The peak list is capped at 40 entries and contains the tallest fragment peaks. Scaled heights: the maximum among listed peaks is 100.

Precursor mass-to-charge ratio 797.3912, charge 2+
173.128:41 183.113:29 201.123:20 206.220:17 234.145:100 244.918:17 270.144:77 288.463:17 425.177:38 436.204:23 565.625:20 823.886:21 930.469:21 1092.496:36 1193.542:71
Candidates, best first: {"VTSITYQHLDSN(+0.98)SK": "probable"}
Modified residues: deamidation on N12 | Calculated monoisotopic mass: 1592.7682 Da | Precursor error: -0.2 ppm | Intensity explained: 76% | Backbone bonds with an ion: 6 of 13 | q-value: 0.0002 | Protein match: 28S ribosomal protein S22, mitochondrial (LOC113491756, A0A7E5V8U9) | Residues: 227-240 | Taxon: Trichoplusia ni | Observed mass: 1592.768 Da | Order not fixed by the main ion series: V1-T2, S3-I4, Y6-H8, L9-D10, S11-N12, S13-K14
Identified fragments:
- 173.128: a(2)+
- 183.113: b(2)-H2O+
- 201.123: b(2)+
- 234.145: y(2)+
- 270.144: b(3)-H2O+
- 436.204: y(4)+
- 930.469: b(8)+
- 1092.496: y(9)+
- 1193.542: y(10)+

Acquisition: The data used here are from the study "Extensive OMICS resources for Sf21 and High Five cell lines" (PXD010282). Species in the dataset: Spodoptera frugiperda and Trichoplusia ni. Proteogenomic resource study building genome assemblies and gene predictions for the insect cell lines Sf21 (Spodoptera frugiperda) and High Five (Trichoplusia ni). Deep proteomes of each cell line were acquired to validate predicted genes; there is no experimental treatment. Recorded for this sample: strain: High Five; material: cells; extract: tryptic peptides, high pH reversed-phase prefractionated; method: MaxQuant Andromeda peak list, HCD FTMS. For digestion, trypsin was used. Peaks come from MaxQuant's processed lists, in which most multiply charged fragments are given as 1+.